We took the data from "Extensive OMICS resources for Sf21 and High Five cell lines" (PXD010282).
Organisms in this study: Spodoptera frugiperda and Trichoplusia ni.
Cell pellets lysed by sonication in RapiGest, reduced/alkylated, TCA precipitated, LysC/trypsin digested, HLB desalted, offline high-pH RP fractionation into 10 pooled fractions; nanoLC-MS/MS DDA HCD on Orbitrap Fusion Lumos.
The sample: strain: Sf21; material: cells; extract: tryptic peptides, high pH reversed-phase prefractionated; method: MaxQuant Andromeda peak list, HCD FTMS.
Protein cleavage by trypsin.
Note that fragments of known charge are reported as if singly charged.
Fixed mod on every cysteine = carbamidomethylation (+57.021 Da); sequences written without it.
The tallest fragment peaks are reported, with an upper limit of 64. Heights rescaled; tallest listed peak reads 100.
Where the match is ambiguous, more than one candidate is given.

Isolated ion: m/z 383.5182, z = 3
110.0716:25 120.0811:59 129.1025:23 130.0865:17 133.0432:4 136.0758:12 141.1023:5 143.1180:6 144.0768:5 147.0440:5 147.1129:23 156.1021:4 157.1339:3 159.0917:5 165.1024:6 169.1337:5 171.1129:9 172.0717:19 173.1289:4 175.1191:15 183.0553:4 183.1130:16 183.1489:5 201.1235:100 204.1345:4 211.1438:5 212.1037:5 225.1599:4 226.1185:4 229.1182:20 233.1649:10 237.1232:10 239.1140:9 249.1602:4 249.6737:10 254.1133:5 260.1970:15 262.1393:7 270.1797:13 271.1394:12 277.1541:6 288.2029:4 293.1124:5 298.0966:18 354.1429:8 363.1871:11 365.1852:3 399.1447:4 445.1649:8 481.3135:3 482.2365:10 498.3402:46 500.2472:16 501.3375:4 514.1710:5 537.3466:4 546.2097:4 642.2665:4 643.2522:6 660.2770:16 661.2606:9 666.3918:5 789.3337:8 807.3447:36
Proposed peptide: IDLFCHTDK - 99%
PTMs: only the fixed ones
Molecular formula: C50H77N13O16S
Error: -0.4 ppm
Share of listed intensity explained: 58%
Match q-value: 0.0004
Order not fixed by the main ion series: I1-D2
Ion assignments: 110.0716 = Imm-H | 120.0811 = Imm-F | 129.1025 = y1-H2O | 130.0865 = y1-NH3 | 133.0432 = Imm-C(cam) | 147.1129 = y1 | 201.1235 = a2 | 229.1182 = b2 | 239.1140 = int HT | 262.1393 = y2 | 298.0966 = int CH | 354.1429 = int HTD | 363.1871 = y3 | 399.1447 = int CHT | 445.1649 = int FCH | 482.2365 = y4-H2O | 500.2472 = y4 | 514.1710 = int CHTD | 546.2097 = int FCHT | 642.2665 = y5-H2O | 643.2522 = y5-NH3 | 660.2770 = y5 | 789.3337 = y6-H2O | 807.3447 = y6